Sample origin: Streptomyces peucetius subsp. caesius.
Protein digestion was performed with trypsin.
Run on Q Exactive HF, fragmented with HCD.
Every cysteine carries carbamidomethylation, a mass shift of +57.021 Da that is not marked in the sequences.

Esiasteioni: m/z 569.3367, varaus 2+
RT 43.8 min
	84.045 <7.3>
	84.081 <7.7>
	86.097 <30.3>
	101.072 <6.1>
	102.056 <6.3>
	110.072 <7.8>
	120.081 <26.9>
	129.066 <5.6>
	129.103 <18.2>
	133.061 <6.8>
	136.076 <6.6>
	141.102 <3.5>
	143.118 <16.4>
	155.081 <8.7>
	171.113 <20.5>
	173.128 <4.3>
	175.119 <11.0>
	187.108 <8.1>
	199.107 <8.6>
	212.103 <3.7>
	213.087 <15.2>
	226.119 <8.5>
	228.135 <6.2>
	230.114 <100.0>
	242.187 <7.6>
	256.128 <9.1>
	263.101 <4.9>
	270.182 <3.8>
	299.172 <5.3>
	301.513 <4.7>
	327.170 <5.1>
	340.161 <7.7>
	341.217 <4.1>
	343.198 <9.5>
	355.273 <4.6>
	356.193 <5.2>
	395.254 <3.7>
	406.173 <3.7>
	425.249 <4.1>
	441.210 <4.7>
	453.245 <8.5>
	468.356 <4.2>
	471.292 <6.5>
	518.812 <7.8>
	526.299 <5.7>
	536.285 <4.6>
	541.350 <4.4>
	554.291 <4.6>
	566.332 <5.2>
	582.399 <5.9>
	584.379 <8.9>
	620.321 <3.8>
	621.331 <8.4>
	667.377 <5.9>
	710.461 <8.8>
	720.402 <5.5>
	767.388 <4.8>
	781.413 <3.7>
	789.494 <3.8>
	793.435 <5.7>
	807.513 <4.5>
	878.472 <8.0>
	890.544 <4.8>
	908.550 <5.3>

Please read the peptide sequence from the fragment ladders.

Precursor: m/z 569.3367; charge: 2+; neutral mass: 1136.659 Da.

y-ion series, C-terminus onward, starting at 19.018 (water plus a proton):
y1 133.061: +114.043 = N
y2 230.114: +97.053 = P
y3 343.198: +113.084 = L/I
y4 471.292: +128.094 = K
y5 584.379: +113.087 = L/I
From the last y ion to the whole peptide (MH+): 553.29 = a gap of unknown composition

Here is the b series, read from the N-terminus and starting from a proton (1.007):
b2 199.107: +198.100 = tentatively P + T, order unknown
b3 256.128: +57.021 = G
b4 327.170: +71.042 = A
b5 441.210: +114.040 = N
b6 554.291: +113.081 = L/I
b7 667.377: +113.086 = L/I
b9 908.550: +241.173 = tentatively K + L/I, order unknown
From: last b ion; to: whole peptide (MH+ - H2O); difference: 211.11 = tentatively N + P, order unknown

These singly charged ions give only part of the sequence: <gap 198.100>GANLLKLPN. L = Leu or Ile.

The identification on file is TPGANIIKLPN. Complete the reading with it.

- TP: calculated 198.100, observed 198.100
Peptide mass: 1136.655 Da (calculated).

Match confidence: confident
Fragment assignments: immonium K-NH3 at 84.081, immonium L/I at 86.097, int. GA-CO at 101.072, int. GA at 129.066, y1 at 133.061, int. PG at 155.081, a2 at 171.113, b2 at 199.107, y2-H2O at 212.103, y2-NH3 at 213.087, int. PGA at 226.119, a3 at 228.135, y2 at 230.114, int. IK at 242.187, b3 at 256.128, a4 at 299.172, b4 at 327.170, int. PGAN at 340.161, int. NII at 341.217, y3 at 343.198, int. IIK at 355.273, int. GANI at 356.193, b5 at 441.210, int. PGANI at 453.245, int. IIKL at 468.356, y4 at 471.292, y10++ at 518.812, a6 at 526.299, b6-H2O at 536.285, b6 at 554.291, int. PGANII at 566.332, y5 at 584.379, b7 at 667.377, b9-H2O at 890.544, b9 at 908.550